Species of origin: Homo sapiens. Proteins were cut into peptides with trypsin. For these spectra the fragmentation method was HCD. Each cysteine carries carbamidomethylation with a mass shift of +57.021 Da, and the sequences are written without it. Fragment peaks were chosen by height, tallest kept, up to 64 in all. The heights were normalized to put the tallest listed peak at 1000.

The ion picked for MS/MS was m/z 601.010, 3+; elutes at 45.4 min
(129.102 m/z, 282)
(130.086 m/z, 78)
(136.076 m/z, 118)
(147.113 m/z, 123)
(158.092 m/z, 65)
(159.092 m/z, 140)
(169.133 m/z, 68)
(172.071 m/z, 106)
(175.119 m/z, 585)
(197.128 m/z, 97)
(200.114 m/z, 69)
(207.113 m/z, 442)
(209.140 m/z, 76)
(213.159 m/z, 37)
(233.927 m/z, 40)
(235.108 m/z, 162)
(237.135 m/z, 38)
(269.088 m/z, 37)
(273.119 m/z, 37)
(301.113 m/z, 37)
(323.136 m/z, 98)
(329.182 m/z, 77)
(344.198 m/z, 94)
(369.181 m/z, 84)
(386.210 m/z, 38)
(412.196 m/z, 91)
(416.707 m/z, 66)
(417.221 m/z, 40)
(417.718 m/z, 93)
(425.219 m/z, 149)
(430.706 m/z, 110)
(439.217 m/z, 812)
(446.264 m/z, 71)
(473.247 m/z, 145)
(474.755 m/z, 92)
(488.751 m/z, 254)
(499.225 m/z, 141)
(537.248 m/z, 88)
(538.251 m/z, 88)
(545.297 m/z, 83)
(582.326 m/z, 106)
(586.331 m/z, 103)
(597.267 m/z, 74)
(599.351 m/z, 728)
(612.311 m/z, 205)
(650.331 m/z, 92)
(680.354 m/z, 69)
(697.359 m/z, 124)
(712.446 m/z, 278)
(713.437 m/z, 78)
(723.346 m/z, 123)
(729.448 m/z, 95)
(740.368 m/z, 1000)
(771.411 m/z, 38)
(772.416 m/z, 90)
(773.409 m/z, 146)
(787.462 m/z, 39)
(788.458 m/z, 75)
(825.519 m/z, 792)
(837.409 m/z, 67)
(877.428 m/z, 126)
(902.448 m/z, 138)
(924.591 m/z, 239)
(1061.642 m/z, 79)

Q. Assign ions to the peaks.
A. 175.12 [y1 +R] | 599.35 [y5] | 825.52 [y7 +LL] | 924.59 [y8 +V] | 1061.64 [y9 +H] | 200.11 [b1 +[Carbamyl]-R] | 412.20 [b3 +PD] | 499.23 [b4 +S] | 612.31 [b5 +L] | 740.37 [b6 +Q] | 877.43 [b7 +H] | 439.22 [b7++] | 488.75 [b8++ +V] | 545.30 [b9++ +L] | 158.09 [y1-NH3] | 273.12 [y2-NH3] | 582.33 [y5-NH3] | 723.35 [b6-NH3] | 430.71 [b7-NH3++] | 169.13 [int PV-CO] | 197.13 [int PV] | 209.14 [int HV-CO] | 213.16 [int VL] | 237.14 [int HV] | 329.18 [int SLQ]

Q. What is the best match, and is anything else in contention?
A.
1) [Carbamyl]-RPDSLQHVLLPVLDR, 99%